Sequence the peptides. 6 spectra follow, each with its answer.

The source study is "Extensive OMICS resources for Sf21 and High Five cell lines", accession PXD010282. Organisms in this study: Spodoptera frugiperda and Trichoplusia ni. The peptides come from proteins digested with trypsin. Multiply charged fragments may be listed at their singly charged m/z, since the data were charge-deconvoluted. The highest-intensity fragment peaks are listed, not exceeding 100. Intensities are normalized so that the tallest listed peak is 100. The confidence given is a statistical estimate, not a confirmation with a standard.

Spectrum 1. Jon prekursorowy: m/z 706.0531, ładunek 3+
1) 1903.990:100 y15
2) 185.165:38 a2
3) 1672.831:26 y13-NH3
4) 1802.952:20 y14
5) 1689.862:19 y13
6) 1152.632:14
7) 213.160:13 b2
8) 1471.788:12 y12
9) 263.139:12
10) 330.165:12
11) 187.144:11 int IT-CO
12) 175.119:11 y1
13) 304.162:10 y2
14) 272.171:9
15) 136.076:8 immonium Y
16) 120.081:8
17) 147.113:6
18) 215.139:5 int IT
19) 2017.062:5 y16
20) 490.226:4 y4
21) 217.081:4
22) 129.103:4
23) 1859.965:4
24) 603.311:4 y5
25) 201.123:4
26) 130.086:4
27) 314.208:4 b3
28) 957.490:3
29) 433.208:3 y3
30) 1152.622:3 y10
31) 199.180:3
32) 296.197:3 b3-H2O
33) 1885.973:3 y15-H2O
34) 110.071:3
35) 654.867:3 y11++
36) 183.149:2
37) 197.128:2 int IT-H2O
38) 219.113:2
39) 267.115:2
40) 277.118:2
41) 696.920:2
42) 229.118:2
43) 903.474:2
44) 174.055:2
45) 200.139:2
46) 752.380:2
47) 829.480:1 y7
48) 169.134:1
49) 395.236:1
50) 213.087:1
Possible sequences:
  VITLW[+31.9898]YRPPELLLGEER 85%
  other 15%
Monoisotopic mass: 2115.1364 Da
Intensity explained: 73%
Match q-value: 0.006

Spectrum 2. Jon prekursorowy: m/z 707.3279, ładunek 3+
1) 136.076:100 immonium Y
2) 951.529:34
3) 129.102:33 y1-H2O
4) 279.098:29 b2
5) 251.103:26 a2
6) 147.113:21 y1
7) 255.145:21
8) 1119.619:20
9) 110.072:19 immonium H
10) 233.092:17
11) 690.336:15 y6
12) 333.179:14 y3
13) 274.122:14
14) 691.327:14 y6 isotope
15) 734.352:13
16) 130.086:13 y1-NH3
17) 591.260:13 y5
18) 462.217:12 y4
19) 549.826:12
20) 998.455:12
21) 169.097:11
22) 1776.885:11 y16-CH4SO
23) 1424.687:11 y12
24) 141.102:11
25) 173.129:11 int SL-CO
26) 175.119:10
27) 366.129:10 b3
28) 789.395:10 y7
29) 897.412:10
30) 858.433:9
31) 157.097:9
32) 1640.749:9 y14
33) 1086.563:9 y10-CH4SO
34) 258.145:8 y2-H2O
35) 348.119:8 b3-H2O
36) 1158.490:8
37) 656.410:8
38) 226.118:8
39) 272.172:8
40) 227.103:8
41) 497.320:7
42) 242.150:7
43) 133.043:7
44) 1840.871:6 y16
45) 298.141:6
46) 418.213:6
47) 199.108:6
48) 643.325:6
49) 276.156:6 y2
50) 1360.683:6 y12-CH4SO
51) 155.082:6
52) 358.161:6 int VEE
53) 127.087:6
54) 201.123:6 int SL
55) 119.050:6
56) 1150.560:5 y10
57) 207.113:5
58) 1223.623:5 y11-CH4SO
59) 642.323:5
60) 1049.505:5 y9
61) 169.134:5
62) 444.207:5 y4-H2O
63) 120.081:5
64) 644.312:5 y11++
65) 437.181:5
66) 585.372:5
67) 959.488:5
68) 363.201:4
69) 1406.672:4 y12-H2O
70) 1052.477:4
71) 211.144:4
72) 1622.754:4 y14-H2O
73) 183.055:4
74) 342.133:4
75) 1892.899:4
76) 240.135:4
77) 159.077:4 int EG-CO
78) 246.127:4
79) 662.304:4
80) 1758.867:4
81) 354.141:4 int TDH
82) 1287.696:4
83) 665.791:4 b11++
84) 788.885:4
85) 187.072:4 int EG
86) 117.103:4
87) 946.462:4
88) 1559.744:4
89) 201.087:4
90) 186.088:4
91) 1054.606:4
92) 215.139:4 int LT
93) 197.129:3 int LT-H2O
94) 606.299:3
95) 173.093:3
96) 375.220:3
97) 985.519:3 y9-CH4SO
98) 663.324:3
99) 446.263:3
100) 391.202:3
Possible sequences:
  YDSLTDHHTM[+15.9949]LVVEEGEK selected as M+1 99%
Monoisotopic mass: 2117.9576 Da
Intensity explained: 53%
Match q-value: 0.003

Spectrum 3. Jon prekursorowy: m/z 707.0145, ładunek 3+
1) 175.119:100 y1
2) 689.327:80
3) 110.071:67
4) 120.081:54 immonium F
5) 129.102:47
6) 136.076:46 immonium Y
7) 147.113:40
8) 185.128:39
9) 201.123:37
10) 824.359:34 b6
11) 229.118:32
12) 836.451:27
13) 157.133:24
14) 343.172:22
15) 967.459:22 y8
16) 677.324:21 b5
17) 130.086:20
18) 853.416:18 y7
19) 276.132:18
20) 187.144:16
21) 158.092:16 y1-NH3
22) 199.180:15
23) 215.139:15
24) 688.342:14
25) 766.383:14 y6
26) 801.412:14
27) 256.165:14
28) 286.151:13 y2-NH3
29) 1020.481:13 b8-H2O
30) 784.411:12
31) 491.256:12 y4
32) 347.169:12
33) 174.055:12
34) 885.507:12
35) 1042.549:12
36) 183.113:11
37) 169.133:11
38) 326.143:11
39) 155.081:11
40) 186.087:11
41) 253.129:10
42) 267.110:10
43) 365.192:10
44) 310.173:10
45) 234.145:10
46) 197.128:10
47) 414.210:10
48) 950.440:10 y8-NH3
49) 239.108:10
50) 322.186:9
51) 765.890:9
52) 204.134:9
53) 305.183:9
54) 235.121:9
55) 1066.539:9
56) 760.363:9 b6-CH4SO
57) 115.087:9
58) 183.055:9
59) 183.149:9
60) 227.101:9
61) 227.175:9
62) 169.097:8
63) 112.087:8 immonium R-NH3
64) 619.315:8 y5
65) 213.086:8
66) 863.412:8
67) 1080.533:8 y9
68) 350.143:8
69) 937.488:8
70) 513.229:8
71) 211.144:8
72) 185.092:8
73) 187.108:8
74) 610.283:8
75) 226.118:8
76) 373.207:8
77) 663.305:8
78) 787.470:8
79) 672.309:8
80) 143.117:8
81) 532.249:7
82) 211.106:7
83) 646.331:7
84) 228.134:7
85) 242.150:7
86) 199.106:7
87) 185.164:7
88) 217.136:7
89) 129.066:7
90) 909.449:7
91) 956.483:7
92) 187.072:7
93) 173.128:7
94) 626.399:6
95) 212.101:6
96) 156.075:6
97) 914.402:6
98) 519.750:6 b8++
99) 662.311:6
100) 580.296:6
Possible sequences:
  LRDEYM[+15.9949]ITLNSFQSTQR selected as M+1 99%
Monoisotopic mass: 2117.0212 Da
Intensity explained: 27%
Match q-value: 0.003
From protein: Syntaxin-7 (LOC118277871, A0A9R0DGV4)
Residues: 97-113

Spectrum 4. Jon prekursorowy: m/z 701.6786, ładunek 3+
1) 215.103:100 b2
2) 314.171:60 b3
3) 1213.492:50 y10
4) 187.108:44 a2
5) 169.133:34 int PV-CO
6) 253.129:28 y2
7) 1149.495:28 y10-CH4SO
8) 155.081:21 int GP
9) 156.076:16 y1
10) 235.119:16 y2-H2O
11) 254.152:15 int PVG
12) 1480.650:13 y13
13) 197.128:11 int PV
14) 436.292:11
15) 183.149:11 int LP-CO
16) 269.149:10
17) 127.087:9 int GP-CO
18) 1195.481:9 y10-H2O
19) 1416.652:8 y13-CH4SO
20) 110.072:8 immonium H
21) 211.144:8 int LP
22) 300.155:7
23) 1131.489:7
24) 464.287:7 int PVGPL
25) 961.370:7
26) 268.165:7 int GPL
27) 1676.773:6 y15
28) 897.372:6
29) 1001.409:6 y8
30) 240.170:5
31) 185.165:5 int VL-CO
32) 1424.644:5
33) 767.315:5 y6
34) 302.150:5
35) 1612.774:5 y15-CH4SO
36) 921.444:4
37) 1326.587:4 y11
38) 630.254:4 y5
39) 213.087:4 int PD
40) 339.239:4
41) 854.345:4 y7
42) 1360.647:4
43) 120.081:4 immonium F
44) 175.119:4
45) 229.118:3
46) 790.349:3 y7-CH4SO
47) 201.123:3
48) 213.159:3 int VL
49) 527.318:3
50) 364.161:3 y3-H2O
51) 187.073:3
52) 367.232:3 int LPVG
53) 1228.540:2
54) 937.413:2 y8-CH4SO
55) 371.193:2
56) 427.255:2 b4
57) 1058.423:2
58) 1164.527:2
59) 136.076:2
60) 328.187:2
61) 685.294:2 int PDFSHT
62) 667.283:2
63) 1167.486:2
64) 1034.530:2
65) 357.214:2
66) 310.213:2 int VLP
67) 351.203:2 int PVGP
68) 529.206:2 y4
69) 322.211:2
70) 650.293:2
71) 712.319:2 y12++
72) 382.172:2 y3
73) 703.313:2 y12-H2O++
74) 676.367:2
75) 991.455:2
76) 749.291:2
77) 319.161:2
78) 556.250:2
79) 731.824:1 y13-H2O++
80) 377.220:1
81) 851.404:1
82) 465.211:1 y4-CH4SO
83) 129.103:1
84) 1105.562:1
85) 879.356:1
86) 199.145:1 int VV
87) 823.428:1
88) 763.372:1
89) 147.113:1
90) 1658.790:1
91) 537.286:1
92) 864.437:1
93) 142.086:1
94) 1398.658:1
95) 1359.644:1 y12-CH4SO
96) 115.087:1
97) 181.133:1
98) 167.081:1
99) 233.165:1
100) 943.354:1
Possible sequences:
  DVVLPVGPLPDFSHTM[+15.9949]EPH 99%
Monoisotopic mass: 2102.0143 Da
Intensity explained: 80%
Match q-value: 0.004
From protein: Ribosome assembly factor mrt4 (LOC118277504, A0A2H1W034)
Residues: 134-152

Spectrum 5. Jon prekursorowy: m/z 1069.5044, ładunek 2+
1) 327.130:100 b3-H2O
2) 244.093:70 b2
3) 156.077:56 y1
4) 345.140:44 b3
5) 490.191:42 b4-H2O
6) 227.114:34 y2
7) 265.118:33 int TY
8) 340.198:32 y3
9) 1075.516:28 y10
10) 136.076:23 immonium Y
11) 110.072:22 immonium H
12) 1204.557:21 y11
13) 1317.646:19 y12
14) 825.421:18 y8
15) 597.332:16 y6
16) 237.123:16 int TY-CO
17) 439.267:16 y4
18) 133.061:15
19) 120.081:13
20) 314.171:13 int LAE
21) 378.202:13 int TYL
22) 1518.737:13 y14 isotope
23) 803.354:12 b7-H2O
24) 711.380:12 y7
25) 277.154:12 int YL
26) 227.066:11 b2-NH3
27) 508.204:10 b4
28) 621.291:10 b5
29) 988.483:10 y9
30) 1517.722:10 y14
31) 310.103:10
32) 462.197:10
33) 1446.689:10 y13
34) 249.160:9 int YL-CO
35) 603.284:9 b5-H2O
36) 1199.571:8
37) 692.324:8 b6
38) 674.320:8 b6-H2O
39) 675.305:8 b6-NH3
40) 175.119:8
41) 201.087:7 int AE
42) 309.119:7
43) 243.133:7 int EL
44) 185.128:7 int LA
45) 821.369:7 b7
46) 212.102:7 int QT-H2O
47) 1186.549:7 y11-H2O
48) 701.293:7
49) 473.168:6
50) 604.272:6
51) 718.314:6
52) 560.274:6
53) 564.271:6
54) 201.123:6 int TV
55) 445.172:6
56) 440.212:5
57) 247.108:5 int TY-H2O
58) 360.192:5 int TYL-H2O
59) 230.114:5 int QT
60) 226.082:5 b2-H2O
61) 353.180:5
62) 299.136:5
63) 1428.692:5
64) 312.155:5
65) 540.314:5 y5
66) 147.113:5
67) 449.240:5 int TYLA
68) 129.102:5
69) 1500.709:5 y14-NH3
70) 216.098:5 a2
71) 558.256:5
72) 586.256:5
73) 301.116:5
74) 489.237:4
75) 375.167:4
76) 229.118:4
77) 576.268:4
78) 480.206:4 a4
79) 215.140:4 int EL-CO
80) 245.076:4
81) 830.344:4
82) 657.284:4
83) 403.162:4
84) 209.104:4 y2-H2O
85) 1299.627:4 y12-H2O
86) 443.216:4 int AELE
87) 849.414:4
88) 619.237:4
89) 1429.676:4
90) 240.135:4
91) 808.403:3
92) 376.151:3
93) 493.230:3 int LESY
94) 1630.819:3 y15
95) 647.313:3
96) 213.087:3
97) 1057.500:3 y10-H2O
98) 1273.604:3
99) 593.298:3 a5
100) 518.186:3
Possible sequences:
  DQTYLAELESYNNGTVLAH 99%
Monoisotopic mass: 2136.9964 Da
Intensity explained: 80%
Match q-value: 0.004
From protein: SFRICE_015281 (SFRICE_015281, A0A2H1VZJ0)
Residues: 562-580

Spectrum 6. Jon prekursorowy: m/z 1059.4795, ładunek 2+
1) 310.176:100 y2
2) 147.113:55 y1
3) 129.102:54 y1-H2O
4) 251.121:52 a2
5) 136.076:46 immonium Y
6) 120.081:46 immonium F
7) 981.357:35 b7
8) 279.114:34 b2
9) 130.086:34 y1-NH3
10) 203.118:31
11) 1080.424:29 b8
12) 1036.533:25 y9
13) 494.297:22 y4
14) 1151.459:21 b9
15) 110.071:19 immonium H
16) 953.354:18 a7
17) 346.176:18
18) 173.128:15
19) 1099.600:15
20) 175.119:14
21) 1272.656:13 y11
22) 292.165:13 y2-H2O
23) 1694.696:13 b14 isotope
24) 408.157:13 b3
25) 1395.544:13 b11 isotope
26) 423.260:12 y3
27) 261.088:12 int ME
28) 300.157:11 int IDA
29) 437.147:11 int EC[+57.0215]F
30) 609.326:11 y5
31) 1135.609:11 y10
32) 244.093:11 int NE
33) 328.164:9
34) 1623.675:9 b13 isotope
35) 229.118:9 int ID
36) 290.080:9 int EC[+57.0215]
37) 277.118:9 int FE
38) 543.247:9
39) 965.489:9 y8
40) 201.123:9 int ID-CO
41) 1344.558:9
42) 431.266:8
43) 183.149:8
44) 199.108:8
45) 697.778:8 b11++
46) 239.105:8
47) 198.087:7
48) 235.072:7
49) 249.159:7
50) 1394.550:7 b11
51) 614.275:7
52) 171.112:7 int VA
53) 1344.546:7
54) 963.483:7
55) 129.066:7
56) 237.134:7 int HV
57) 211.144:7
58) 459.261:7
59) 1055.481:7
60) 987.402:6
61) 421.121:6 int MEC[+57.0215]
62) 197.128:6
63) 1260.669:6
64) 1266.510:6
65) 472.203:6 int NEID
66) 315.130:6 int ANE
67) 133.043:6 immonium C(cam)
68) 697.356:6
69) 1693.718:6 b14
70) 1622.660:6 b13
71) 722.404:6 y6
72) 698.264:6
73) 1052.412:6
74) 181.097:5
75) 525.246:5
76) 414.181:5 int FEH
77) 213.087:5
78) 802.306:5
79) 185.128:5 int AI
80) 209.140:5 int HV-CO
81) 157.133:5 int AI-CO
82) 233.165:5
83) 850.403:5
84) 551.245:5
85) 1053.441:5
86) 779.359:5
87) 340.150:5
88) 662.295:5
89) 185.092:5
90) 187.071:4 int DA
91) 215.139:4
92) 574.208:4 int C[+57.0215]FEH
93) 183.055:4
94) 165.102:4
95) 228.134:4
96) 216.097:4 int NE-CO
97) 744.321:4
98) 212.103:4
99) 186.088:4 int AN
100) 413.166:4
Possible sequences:
  FMEC[+57.0215]FEHVANEIDAIYK selected as M+2 99%
Monoisotopic mass: 2114.9441 Da
Intensity explained: 72%
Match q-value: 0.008
From protein: Structural maintenance of chromosomes protein (LOC118268960, A0A2H1WK95)
Residues: 1067-1083